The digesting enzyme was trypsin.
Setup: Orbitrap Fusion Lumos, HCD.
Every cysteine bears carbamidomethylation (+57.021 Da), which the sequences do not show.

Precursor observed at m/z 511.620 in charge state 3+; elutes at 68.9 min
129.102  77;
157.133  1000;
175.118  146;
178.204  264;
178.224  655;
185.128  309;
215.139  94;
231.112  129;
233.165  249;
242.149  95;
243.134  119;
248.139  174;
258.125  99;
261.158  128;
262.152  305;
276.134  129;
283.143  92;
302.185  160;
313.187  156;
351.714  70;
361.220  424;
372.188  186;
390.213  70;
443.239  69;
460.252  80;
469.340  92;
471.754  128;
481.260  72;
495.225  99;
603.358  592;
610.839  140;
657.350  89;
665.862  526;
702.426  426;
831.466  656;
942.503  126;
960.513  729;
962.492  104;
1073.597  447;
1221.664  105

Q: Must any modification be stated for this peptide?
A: Yes, the peptide is modified: a diglycine remnant of ubiquitin on K9.

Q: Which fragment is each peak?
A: 157.133 [a2], 960.513 [y7], 831.466 [y6], 603.358 [y4], 665.862 [y10-18^2+], 1073.597 [y8], 702.426 [y5], 361.220 [y3], 185.128 [b2], 262.152 [y2], 233.165 [internal FL-28], 248.139 [internal QF-28], 302.185 [y4^2+], 313.187 [b3], 175.118 [y1], 610.839 [y9^2+], 276.134 [internal QF], 471.754 [y7-18^2+], 261.158 [internal FL], 942.503 [y7-18], 243.134 [internal LE], 242.149 [internal LQ], 215.139 [internal LE-28], 460.252 [b4], 351.714 [y5^2+]

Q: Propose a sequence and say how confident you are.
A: ALQFLEEVK(gg)VSR
Conf.: 99%

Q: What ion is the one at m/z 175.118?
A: m/z 175.118 is y1: the last residue (R), charge 1+.

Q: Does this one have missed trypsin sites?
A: None.

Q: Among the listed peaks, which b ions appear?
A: b2, b3 and b4.

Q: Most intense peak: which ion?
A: That's a2 at m/z 157.133, in other words the first 2 residues (AL), charge 1+, minus CO.